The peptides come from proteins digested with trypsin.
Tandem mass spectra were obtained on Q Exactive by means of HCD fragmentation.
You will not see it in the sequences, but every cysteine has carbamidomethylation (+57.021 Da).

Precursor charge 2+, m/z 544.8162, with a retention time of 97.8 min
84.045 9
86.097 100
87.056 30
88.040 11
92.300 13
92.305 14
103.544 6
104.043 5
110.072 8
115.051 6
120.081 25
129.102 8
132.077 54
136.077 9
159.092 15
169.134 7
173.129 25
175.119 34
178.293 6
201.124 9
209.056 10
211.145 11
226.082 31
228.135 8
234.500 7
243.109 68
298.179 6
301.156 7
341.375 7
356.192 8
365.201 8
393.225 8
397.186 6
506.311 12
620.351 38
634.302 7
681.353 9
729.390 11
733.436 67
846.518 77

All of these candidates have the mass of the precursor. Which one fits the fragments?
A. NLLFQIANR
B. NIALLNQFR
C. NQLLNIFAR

Select C (NQLLNIFAR).

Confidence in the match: very high
Ion assignments: 175.119: y1, 393.225: y3, 506.311: y4, 620.351: y5, 733.436: y6, 846.518: y7, 243.109: b2, 356.192: b3, 226.082: b2-NH3, 87.056: a1, 228.135: int(LN), 84.045: imm(Q-NH3), 86.097: imm(L/I), 120.081: imm(F)